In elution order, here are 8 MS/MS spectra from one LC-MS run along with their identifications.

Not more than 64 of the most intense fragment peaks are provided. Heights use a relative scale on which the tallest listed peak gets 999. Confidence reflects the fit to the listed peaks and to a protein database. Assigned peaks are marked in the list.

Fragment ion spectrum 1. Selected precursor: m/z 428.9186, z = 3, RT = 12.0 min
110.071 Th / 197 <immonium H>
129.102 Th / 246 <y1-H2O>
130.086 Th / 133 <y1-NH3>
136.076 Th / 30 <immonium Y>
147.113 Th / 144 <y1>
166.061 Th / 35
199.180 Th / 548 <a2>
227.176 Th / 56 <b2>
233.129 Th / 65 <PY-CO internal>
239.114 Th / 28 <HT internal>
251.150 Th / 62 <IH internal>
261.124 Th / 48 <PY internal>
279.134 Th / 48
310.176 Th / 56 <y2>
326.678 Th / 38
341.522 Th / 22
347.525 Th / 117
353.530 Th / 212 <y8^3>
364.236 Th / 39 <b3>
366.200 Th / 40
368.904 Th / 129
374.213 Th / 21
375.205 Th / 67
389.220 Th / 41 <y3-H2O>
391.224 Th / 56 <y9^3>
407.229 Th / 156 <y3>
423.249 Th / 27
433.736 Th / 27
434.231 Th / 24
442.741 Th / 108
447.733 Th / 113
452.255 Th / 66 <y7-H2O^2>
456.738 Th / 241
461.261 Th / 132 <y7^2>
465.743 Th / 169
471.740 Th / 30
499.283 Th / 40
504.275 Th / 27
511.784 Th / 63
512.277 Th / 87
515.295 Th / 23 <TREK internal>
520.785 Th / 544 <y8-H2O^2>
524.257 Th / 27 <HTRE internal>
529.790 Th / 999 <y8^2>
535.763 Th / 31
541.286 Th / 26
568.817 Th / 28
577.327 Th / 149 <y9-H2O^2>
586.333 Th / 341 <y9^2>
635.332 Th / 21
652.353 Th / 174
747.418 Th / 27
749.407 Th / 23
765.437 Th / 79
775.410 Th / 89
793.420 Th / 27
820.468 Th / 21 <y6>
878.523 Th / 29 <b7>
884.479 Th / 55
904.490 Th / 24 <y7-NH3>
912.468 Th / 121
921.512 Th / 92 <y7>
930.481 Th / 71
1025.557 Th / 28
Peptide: LIHTREKPYK (confidence 0.99)

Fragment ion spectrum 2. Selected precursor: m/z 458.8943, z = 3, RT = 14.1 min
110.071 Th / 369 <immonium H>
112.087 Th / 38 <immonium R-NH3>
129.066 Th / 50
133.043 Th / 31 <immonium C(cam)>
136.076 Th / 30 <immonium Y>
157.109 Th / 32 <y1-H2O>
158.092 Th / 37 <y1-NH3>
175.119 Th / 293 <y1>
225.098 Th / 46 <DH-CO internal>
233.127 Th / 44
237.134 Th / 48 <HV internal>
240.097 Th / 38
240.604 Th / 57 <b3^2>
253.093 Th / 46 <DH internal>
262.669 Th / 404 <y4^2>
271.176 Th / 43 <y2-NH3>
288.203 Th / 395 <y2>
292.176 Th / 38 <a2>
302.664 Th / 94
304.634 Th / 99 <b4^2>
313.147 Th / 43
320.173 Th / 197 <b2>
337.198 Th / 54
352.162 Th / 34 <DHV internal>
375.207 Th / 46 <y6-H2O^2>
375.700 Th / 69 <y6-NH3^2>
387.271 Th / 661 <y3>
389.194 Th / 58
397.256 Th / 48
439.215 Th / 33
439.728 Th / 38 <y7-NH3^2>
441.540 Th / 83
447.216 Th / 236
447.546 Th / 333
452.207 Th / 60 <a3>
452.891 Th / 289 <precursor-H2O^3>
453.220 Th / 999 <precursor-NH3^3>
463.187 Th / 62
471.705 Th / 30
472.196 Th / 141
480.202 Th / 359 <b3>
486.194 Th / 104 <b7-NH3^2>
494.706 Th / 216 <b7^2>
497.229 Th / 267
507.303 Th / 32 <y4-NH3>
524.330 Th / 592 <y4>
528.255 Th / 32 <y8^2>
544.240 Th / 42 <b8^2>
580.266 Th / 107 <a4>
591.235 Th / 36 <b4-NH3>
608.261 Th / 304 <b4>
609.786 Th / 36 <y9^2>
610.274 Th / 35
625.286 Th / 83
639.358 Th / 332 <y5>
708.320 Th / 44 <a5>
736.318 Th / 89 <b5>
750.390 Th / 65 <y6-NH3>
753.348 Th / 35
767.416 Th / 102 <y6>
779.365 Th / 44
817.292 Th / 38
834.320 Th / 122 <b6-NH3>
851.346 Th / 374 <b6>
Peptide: RYC[Carbamidomethyl]QQDHVLR (confidence 0.99)

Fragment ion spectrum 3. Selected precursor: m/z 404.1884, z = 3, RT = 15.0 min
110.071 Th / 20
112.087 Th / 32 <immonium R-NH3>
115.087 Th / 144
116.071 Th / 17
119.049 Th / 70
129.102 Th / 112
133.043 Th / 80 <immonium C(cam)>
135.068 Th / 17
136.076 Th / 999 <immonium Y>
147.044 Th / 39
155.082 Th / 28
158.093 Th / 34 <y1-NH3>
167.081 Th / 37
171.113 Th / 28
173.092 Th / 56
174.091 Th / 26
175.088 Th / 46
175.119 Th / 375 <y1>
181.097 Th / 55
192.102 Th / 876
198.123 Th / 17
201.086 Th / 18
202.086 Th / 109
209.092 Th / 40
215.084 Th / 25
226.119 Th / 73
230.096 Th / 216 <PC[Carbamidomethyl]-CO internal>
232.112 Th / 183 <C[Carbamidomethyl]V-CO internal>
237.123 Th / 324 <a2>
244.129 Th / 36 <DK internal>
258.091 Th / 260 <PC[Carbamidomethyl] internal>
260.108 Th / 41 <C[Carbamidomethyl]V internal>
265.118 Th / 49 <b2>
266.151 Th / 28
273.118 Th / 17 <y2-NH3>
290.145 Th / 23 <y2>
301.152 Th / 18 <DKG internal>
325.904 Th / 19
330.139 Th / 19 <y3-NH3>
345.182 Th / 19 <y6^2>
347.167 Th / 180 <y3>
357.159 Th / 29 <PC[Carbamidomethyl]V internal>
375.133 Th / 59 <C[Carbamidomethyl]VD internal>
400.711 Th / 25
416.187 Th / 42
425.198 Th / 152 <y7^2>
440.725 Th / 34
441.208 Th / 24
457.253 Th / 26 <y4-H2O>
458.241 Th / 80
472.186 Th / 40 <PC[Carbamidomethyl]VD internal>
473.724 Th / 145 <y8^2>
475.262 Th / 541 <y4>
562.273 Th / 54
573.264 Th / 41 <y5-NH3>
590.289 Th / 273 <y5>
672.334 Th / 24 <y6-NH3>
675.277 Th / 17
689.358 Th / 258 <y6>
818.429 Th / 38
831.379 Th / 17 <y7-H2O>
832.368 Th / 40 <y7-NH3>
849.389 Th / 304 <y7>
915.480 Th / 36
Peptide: YTPC[Carbamidomethyl]VDKGDR (confidence 0.99)

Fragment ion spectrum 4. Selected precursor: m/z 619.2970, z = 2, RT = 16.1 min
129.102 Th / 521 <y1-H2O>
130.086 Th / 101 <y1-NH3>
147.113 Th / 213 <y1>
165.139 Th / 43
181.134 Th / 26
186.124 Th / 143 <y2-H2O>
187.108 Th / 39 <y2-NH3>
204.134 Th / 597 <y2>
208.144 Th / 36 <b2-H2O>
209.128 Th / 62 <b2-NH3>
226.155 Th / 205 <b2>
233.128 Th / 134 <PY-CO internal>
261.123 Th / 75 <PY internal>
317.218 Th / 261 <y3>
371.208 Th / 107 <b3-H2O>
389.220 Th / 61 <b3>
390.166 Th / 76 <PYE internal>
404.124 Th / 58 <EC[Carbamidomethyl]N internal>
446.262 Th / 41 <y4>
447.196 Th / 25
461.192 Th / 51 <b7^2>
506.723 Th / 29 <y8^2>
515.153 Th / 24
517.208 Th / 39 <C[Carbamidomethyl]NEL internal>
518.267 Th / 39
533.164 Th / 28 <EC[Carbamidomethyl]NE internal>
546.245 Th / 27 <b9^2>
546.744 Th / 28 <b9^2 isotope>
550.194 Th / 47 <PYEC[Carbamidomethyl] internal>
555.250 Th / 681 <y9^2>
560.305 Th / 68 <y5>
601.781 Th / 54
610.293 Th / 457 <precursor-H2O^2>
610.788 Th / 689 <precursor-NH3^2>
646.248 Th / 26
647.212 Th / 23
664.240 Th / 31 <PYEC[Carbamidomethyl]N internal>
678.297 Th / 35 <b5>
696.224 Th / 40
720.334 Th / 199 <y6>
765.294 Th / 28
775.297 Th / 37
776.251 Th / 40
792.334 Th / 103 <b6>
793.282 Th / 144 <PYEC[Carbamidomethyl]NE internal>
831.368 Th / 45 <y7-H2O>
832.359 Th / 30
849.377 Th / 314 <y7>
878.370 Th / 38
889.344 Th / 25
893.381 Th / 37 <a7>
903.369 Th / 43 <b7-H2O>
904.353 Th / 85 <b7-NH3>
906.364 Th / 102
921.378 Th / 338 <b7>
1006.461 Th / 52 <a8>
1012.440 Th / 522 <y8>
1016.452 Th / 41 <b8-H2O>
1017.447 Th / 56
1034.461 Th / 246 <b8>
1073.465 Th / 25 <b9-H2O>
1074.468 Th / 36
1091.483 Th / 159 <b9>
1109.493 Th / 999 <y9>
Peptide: KPYEC[Carbamidomethyl]NELGK (confidence 0.99)

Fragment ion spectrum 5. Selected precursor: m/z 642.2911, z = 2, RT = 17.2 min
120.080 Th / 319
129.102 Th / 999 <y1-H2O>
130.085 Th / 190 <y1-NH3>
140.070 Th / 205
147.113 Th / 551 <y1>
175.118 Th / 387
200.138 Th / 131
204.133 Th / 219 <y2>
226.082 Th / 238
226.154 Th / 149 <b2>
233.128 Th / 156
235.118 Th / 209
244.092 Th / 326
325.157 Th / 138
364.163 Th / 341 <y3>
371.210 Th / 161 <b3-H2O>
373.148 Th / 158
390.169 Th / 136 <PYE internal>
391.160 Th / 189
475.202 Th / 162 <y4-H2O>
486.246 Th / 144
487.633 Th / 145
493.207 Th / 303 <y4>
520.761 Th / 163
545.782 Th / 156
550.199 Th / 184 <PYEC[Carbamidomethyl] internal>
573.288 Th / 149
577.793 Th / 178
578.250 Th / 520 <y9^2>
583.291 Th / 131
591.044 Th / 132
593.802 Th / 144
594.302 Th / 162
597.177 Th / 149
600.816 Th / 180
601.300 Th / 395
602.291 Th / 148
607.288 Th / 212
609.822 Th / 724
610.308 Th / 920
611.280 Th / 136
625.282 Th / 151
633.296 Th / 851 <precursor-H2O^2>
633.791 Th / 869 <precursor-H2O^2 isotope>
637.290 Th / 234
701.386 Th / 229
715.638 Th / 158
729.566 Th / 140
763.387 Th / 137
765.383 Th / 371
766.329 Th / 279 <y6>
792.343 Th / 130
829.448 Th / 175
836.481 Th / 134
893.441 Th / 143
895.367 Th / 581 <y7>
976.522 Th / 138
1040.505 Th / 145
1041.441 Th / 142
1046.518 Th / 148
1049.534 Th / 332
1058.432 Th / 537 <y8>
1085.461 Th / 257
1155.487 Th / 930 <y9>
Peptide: KPYEC[Carbamidomethyl]IEC[Carbamidomethyl]GK (confidence 0.99)

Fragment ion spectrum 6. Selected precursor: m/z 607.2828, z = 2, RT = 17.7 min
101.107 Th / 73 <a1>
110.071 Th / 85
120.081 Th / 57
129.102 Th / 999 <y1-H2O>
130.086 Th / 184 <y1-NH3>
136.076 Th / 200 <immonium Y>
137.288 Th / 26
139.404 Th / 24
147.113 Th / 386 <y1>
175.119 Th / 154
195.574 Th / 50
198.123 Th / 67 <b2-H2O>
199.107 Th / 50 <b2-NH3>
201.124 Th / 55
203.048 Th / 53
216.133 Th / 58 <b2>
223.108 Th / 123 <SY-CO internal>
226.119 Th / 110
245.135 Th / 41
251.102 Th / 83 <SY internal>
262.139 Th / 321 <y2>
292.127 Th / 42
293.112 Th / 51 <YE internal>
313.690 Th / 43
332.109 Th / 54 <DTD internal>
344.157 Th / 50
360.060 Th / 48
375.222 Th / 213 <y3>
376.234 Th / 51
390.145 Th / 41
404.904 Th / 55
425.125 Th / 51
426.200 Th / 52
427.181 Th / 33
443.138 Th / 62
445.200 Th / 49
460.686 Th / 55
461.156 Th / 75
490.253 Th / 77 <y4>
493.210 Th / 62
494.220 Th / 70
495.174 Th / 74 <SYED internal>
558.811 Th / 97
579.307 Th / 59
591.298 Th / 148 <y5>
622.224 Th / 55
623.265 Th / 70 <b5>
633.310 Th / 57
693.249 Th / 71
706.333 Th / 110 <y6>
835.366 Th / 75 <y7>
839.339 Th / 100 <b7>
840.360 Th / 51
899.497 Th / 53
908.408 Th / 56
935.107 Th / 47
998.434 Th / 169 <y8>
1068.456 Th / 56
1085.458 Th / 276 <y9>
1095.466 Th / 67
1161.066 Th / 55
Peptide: KSYEDTDLDK (confidence 0.99)

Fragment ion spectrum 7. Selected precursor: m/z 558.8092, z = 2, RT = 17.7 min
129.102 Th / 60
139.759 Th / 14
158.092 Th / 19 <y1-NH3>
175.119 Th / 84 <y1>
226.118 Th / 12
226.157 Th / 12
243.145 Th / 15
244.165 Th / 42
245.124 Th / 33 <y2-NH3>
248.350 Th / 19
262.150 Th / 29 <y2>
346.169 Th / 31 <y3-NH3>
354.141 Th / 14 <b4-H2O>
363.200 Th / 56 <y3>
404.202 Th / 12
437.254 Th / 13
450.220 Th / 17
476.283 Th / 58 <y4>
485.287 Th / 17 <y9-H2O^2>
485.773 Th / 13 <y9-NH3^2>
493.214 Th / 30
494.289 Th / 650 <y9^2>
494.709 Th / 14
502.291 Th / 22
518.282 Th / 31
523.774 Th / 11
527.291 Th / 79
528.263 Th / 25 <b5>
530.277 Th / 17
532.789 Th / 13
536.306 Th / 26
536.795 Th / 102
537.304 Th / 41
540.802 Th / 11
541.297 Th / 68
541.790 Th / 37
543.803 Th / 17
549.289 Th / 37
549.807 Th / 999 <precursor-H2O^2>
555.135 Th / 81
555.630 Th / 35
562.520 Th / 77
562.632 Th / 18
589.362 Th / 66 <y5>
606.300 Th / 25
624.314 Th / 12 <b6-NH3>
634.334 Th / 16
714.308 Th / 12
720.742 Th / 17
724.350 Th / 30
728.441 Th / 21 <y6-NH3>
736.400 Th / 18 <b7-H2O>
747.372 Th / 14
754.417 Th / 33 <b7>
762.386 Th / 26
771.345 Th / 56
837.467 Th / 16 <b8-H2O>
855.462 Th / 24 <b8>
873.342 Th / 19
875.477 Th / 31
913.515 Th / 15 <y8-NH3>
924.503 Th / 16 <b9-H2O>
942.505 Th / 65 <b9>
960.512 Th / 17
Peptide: EGGQRLLTSR (confidence 0.99)

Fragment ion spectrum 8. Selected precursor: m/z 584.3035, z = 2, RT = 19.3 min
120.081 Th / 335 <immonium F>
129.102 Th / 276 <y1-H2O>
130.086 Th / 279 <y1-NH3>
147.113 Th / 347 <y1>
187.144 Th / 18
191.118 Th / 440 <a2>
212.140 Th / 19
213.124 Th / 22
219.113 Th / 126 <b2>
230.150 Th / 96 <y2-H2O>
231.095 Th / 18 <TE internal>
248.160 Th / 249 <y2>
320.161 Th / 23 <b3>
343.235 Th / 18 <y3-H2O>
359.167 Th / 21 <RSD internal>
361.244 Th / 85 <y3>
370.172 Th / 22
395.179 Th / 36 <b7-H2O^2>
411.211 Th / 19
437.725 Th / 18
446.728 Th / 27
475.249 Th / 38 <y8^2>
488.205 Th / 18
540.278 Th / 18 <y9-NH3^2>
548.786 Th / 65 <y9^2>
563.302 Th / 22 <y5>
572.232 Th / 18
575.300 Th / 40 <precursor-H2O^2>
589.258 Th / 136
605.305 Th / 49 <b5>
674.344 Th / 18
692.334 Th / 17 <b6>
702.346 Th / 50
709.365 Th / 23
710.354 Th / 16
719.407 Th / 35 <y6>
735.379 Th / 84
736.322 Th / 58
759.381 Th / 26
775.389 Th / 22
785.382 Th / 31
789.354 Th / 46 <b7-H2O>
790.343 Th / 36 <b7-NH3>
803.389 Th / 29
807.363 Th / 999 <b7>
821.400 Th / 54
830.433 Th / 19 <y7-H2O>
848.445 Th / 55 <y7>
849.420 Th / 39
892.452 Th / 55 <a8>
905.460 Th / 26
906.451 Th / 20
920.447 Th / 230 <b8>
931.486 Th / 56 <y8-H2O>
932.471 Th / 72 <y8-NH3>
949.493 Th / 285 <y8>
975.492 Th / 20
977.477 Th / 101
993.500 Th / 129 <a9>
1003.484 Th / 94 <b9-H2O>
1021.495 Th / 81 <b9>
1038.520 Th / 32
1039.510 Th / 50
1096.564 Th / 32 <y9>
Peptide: AFTERSDLTK (confidence 0.99)

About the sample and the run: Conditions of this sample: run type: standard. Fragmentation by HCD. These are synthetic peptides, not a digest.